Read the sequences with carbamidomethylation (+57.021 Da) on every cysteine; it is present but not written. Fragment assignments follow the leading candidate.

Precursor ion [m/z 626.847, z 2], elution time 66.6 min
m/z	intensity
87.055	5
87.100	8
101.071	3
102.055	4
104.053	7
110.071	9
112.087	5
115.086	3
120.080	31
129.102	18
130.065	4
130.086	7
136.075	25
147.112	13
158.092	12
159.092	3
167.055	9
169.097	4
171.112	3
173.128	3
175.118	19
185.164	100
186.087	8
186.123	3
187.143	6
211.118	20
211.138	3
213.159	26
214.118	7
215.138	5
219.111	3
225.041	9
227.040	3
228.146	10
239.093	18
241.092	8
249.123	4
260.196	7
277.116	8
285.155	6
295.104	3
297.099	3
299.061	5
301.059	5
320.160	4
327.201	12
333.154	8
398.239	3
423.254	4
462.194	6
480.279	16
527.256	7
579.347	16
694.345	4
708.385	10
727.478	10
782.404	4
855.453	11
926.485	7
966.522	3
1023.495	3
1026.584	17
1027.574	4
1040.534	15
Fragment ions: 147.112 (y1 +K); 260.196 (y2 +L); 423.254 (y3 +Y); 480.279 (y4 +G); 579.347 (y5 +V); 708.385 (y6 +E); 855.453 (y7 +F); 926.485 (y8 +A); 1040.534 (y9 +N); 213.159 (b2 +IV); 327.201 (b3 +N); 398.239 (b4 +A); 129.102 (y1-H2O); 130.086 (y1-NH3); 185.164 (a2); 158.092 (int NA-CO); 186.087 (int NA); 186.123 (int VN-CO); 214.118 (int VN); 219.111 (int AF); 249.123 (int FE-CO); 277.116 (int FE); 285.155 (int VNA); 320.160 (int VGY); 333.154 (int NAF); 462.194 (int NAFE); 87.055 (imm N); 102.055 (imm E); 120.080 (imm F); 136.075 (imm Y)
Rank 1: IVNAFEVGYLK - 0.99
Chemical formula: C60H93N13O16
Intensity explained: 63%
Backbone bonds with an ion: 9 of 10
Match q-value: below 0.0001
Protein match: Putative HAD-like hydrolase, purine nucleotidase (NITMOv2_4584, A0A0K2GK28)
Taxon: Nitrospira moscoviensis
Neutral mass: 1251.679 Da
Stretches of unproven order: I1-V2

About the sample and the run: The sample analysed here came from Nitrospira moscoviensis. Enzymatic digestion was performed using trypsin. For these measurements the instrument was Q Exactive.